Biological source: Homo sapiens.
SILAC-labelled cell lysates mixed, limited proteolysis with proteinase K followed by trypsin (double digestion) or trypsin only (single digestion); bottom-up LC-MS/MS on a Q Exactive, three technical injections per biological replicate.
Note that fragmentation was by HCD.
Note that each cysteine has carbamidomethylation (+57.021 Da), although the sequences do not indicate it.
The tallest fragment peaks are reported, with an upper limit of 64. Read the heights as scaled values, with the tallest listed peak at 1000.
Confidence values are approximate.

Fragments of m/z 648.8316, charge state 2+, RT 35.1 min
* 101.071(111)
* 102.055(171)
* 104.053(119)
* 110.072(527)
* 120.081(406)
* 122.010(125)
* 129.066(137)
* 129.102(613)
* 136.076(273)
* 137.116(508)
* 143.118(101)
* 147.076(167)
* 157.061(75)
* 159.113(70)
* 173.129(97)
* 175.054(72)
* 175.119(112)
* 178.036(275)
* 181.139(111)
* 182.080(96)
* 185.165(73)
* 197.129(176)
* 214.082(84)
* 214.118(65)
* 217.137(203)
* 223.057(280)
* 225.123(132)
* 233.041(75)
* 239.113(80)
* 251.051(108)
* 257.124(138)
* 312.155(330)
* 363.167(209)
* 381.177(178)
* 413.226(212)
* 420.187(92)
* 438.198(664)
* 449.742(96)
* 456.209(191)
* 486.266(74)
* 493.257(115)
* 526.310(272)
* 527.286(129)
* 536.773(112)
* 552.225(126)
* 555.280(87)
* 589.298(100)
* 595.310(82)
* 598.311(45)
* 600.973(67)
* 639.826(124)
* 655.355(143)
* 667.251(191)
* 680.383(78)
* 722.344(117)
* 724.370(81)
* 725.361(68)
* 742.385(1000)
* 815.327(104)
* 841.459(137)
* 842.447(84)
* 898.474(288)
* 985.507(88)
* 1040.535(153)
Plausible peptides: {"[-17.0265]-QLSSGVSEIRHT": "99%"}
Formula: C54H89N17O20
Theoretical neutral mass: 1295.6470 Da
Mass error: +1.3 ppm
Backbone bonds with an ion: 10 of 11
Observed mass: 1295.649 Da
Residues the ladder does not order: Q1-L2
Fragment ions: immonium Q at 101.071, y1-H2O at 102.055, immonium H at 110.072, a2 at 197.129, b2 at 225.123, y2-H2O at 239.113, y2 at 257.124, b3 at 312.155, b4-H2O at 381.177, y3 at 413.226, b5-H2O at 438.198, y8²⁺ at 449.742, b5 at 456.209, SEIR internal at 486.266, y9²⁺ at 493.257, y4 at 526.310, a6 at 527.286, y10²⁺ at 536.773, b6 at 555.280, b11²⁺ at 589.298, precursor-H2O²⁺ at 639.826, y5 at 655.355, y6-H2O at 724.370, y6-NH3 at 725.361, y6 at 742.385, y7 at 841.459, y8 at 898.474, y9 at 985.507, b10 at 1040.535